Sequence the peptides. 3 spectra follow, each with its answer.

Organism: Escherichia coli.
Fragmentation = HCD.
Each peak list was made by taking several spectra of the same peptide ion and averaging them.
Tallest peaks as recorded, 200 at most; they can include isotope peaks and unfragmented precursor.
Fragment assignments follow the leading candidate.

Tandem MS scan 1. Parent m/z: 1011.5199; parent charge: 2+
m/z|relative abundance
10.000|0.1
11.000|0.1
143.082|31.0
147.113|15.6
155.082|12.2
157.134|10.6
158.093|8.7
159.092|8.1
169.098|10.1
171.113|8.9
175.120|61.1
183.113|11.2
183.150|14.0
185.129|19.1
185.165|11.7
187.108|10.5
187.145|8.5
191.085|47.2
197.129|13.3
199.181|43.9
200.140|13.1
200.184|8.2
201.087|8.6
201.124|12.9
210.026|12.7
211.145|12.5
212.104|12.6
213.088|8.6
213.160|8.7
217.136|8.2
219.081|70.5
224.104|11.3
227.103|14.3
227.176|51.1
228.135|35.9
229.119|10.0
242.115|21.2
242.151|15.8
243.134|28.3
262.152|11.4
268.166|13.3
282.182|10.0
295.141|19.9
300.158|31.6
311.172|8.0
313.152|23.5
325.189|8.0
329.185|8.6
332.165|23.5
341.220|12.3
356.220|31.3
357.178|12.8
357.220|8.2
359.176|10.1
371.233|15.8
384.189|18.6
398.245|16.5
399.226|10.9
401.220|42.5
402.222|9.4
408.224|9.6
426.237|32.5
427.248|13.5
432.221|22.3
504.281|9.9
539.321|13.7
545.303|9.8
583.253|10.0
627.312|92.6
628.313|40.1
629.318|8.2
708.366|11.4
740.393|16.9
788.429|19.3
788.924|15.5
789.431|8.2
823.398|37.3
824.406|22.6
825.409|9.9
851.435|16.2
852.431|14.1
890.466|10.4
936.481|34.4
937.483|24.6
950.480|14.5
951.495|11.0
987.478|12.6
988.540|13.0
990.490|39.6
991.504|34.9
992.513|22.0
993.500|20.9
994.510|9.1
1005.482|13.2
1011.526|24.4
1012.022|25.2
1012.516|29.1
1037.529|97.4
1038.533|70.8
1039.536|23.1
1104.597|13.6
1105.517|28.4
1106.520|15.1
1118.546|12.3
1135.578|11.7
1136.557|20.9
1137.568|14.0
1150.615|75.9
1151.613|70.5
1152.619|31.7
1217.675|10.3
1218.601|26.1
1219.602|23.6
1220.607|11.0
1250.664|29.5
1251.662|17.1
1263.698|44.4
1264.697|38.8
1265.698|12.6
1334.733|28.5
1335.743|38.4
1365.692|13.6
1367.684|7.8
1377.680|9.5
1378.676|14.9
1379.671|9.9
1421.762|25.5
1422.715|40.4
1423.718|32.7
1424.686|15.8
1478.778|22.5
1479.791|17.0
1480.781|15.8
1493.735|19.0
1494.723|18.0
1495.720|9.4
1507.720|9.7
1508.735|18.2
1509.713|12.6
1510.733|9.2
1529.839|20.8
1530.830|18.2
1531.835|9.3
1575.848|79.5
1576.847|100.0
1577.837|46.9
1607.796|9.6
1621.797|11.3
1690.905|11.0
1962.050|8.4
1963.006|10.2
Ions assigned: 175.12 [y1], 432.22 [y4], 545.30 [y5], 1335.74 [y12], 740.39 [y14^2+], 1576.85 [y15], 1690.91 [y16], 219.08 [b2], 332.17 [b3], 158.09 [y1-NH3], 357.18 [y3-H2O], 583.25 [b6-NH3], 191.09 [a2], 1011.53 [prec^2+], 224.10 [int PGS-H2O], 242.12 [int PGS], 242.15 [int LGA], 313.15 [int PGSA], 325.19 [int LNP], 329.19 [int GSAL], 359.18 [int MLN], 426.24 [int PGSAL], 539.32 [int PGSALL], 1012.02 [prec^2+ 13C], 1012.52 [prec^2+ 13C2], 1577.84 [y15 13C]
Potential peptides: {"SMLNPGSALLTLSY[+28.9902]LGAER": "99%"}

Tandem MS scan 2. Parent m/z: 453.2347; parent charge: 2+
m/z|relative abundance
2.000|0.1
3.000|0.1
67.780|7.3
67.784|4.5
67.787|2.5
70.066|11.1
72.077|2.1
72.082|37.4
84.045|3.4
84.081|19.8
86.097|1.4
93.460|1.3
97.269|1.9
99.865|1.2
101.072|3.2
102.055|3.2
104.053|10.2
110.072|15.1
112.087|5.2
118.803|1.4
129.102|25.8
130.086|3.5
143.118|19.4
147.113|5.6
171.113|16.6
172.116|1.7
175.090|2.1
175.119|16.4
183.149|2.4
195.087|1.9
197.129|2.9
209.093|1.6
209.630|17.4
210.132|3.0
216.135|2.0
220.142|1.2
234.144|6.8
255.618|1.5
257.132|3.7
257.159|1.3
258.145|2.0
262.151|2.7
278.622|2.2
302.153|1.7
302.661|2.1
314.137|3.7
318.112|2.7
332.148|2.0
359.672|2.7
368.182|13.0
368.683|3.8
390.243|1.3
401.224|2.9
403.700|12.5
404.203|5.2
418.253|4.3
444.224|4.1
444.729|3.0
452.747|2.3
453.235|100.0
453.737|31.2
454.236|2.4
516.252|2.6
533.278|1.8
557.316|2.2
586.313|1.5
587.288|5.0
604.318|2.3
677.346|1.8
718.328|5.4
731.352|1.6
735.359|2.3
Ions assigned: 175.12 [y1], 418.25 [y3], 533.28 [y4], 604.32 [y5], 302.66 [y5^2+], 735.36 [y6], 368.18 [y6^2+], 403.70 [y7^2+], 171.11 [b2], 302.15 [b3], 731.35 [b7], 401.22 [y3-NH3], 516.25 [y4-NH3], 586.31 [y5-H2O], 587.29 [y5-NH3], 718.33 [y6-NH3], 359.67 [y6-NH3^2+], 143.12 [a2], 444.22 [prec-H2O^2+], 453.24 [prec^2+], 318.11 [int MAD], 72.08 [Imm-V], 104.05 [Imm-M], 112.09 [Imm-R-NH3], 172.12 [b2 13C], 368.68 [y6^2+ 13C], 404.20 [y7^2+ 13C], 444.73 [prec-H2O^2+ 13C], 453.74 [prec^2+ 13C], 454.24 [prec^2+ 13C2]
Potential peptides: {"VAMADSRR": "99%"}

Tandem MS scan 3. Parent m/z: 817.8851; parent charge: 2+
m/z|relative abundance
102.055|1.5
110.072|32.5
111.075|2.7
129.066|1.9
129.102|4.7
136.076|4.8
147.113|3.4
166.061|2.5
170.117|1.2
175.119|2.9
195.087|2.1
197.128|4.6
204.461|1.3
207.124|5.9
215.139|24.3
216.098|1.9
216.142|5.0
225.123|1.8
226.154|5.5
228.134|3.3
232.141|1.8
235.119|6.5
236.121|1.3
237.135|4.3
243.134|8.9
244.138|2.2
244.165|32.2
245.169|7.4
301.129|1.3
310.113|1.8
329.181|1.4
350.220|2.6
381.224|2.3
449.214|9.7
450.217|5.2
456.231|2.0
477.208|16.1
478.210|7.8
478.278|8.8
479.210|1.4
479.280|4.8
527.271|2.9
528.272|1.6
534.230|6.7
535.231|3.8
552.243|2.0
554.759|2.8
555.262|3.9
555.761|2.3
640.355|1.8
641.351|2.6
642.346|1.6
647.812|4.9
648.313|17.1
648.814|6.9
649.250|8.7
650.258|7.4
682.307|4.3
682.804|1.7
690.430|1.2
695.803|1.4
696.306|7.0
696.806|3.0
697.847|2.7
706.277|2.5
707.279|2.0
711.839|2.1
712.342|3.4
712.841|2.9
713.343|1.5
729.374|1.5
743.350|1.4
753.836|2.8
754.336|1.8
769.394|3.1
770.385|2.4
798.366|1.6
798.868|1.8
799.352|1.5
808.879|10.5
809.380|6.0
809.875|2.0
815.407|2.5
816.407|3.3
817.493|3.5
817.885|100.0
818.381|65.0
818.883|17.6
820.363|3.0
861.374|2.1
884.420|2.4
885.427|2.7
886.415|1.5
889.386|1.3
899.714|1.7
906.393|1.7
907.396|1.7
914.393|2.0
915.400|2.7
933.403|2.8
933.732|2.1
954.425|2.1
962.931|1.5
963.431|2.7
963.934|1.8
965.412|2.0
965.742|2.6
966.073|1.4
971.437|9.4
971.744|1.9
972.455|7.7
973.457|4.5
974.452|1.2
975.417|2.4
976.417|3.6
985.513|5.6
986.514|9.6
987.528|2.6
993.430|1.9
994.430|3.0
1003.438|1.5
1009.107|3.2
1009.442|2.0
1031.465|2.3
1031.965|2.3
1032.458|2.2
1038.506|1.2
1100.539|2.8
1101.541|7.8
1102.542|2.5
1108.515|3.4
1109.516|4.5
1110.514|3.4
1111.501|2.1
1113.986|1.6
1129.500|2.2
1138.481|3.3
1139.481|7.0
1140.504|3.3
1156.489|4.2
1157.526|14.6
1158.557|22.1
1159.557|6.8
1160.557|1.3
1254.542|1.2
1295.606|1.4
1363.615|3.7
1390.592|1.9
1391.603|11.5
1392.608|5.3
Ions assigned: 175.12 [y1], 232.14 [y2], 456.23 [y4], 640.36 [y6], 769.39 [y7], 884.42 [y8], 971.44 [y9], 129.07 [b2], 1108.52 [b12], 554.76 [b12^2+], 954.43 [y9-NH3], 808.88 [prec-H2O^2+], 817.89 [prec^2+], 102.06 [Imm-E], 110.07 [Imm-H], 111.08 [Imm-H 13C], 555.26 [b12^2+ 13C], 555.76 [b12^2+ 13C2], 770.39 [y7 13C], 809.38 [prec-H2O^2+ 13C], 809.88 [prec-H2O^2+ 13C2], 818.38 [prec^2+ 13C], 818.88 [prec^2+ 13C2], 885.43 [y8 13C], 972.46 [y9 13C], 973.46 [y9 13C2], 974.45 [y9 13C3], 1109.52 [b12 13C], 1110.51 [b12 13C2], 1111.50 [b12 13C3]
Potential peptides: {"AGNGGAVHSDEIASHGR": "99%"}